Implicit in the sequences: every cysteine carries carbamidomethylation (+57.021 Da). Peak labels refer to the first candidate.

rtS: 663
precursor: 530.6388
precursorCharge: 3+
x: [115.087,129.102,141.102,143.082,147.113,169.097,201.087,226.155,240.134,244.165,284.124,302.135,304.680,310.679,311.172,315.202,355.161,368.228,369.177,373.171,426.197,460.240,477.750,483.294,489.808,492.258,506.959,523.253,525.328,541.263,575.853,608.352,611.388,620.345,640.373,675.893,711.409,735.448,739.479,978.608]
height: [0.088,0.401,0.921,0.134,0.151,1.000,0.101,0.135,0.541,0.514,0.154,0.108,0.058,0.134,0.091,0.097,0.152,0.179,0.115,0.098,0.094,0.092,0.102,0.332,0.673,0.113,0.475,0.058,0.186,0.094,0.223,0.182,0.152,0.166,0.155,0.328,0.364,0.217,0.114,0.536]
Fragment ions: y1+ 147.113; y2+ 244.165; y3+ 315.202; y5+ 483.294; y6+ 611.388; y7+ 739.479; y10+ 978.608; y10++ 489.808; y11++ 525.328; y12++ 575.853; y13++ 640.373; y14++ 675.893; y15++ 711.409; y16+++ 506.959; b2+ 169.097; b3+ 240.134; b4+ 311.172; b6+ 541.263; y1-H2O+ 129.102; y2-H2O+ 226.155; y4-H2O+ 368.228; b6-H2O+ 523.253; a2+ 141.102; internal-AA-CO 115.087; internal-AA 143.082; internal-AE 201.087; internal-AET-H2O 284.124; internal-AET 302.135; internal-PAAE 369.177; internal-AAET 373.171
Sequence: APAAETAPAAKKPAAPK
Estimated confidence: 0.99
Mods: none | Calculated mass: 1588.8937 Da | Mass error: +0.6 ppm | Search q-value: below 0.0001 | From protein: Esterase lipase family protein FzeB (fzeB, A0A0H3CDE1) | Taxon: Caulobacter vibrioides | Order not shown by the fragments: P8-A10, P13-A14

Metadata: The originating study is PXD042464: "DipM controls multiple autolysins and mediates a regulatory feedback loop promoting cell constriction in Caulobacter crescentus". The sample originates from Caulobacter vibrioides. Recorded for this sample: strain: NA1000 derivative; material: cells; extract: anti-FLAG co-immunoprecipitation after formaldehyde crosslinking. Enzyme used for proteolysis: trypsin. Fragmentation by HCD; spectra measured on Q Exactive Plus.